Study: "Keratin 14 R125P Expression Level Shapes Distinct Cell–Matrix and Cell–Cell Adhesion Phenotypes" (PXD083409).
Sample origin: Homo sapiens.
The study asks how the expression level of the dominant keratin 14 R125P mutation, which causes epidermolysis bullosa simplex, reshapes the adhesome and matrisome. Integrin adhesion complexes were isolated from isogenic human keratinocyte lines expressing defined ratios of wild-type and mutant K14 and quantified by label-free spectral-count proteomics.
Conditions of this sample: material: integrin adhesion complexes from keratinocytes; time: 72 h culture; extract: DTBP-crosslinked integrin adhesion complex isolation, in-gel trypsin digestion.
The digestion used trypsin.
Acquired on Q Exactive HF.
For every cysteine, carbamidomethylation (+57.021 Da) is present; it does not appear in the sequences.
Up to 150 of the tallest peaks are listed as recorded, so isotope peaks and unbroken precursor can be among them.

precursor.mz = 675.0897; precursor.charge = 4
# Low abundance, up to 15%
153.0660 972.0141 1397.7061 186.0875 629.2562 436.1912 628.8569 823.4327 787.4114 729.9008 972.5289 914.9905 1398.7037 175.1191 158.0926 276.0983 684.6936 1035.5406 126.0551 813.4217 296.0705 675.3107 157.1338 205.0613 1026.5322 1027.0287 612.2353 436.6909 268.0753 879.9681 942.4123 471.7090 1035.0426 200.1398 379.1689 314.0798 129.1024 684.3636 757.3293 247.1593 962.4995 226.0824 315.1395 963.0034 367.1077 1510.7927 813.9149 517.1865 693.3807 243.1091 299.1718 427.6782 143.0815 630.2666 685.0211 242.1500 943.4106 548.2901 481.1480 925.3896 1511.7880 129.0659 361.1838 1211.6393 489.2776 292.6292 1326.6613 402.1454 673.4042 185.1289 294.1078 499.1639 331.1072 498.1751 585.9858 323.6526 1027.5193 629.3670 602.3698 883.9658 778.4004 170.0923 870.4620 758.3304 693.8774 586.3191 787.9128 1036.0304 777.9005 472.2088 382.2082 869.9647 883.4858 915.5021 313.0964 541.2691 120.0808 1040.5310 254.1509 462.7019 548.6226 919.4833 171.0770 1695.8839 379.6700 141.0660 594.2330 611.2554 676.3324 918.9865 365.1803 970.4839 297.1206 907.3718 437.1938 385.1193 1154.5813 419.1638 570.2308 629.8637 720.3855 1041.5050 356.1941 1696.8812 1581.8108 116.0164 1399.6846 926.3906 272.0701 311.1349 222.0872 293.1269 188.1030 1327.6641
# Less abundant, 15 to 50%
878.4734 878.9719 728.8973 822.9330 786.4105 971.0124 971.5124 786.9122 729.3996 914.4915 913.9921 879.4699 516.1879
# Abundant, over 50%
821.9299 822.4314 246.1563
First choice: [Acetyl]-QCANLQNAIADAEQRGELALKDAR (80%)
Fragment assignments: y1 (175.1191), y2 (246.1563), y3 (361.1838), y4 (489.2776), y6 (673.4042), y11^2+ (628.8569), y12^2+ (693.3807), y13^2+ (728.8973), y14^2+ (786.4105), y15^2+ (821.9299), y15^3+ (548.2901), y16^2+ (878.4734), y16^3+ (585.9858), y17^2+ (913.9921), y18^2+ (971.0124), y19^2+ (1035.0426), b1 (171.0770), b2 (331.1072), b3 (402.1454), b4 (516.1879), b6 (757.3293), b8 (942.4123), y1-NH3 (158.0926), y13-NH3^2+ (720.3855), y14-NH3^2+ (777.9005), y15-NH3^2+ (813.4217), y16-NH3^2+ (869.9647), y18-NH3^2+ (962.4995), y19-NH3^2+ (1026.5322), b2-H2O (313.0964), b2-NH3 (314.0798), b3-NH3 (385.1193), b4-H2O (498.1751), b4-NH3 (499.1639), b5-H2O (611.2554), b8-NH3 (925.3896), a1 (143.0815), int AI-CO (157.1338), int AI (185.1289), int AN (186.0875), int LQ (242.1500), int QN (243.1091), int ANL (299.1718), int NLQ (356.1941), y2 13C (247.1593), b4 13C (517.1865), y15^3+ 13C (548.6226), y16^3+ 13C (586.3191), y12^2+ 13C (693.8774), y13^2+ 13C (729.3996), y13^2+ 13C2 (729.9008), b6 13C (758.3304), y14-NH3^2+ 13C (778.4004), y14^2+ 13C (786.9122), y14^2+ 13C2 (787.4114), y14^2+ 13C3 (787.9128), y15^2+ 13C (822.4314), y15^2+ 13C2 (822.9330), y15^2+ 13C3 (823.4327), y16-NH3^2+ 13C (870.4620), y16^2+ 13C (878.9719), y16^2+ 13C2 (879.4699), y16^2+ 13C3 (879.9681), y17^2+ 13C (914.4915), y17^2+ 13C2 (914.9905), b8-NH3 13C (926.3906), b8 13C (943.4106), y18-NH3^2+ 13C (963.0034), y18^2+ 13C (971.5124), y18^2+ 13C2 (972.0141), y19-NH3^2+ 13C (1027.0287), y19^2+ 13C (1035.5406)